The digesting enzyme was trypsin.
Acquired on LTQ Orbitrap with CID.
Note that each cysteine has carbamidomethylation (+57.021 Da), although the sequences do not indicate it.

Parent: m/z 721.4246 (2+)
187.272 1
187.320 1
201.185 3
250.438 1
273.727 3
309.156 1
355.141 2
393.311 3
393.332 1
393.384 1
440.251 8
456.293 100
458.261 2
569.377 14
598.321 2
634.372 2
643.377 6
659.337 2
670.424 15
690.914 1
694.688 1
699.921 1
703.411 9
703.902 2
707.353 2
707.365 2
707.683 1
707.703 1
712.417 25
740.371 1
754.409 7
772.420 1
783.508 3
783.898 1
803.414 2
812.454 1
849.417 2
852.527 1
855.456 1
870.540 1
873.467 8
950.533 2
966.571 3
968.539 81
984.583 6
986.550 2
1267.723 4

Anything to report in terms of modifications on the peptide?
Yes. The peptide carries the following: carbamylation on the N-terminus.

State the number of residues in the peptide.
Residues: 13.

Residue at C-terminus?
The residue is arginine (R).

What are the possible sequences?
[Carbamyl]-ISTLNSLTLPALR
Posterior probability: 90%
Alternative assignments: none found

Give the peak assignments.
y4 = 456.293 | y5 = 569.377 | y6 = 670.424 | y7 = 783.508 | y8 = 870.540 | y9 = 984.583 | y12(2+) = 643.377 | b4 = 458.261 | b6 = 659.337 | b7 = 772.420 | b8 = 873.467 | b9 = 986.550 | b12 = 1267.723 | y8-H2O = 852.527 | y9-H2O = 966.571 | y12-H2O(2+) = 634.372 | b4-H2O = 440.251 | b7-H2O = 754.409 | b8-H2O = 855.456 | b9-H2O = 968.539 | prec-H2O(2+) = 712.417

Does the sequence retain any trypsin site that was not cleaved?
It has none.

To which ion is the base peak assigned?
The m/z 456.293 peak is y4, meaning the last 4 residues (PALR), charge 1+.

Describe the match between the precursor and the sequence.
+3.2 ppm, based on a calculated m/z of 721.4223.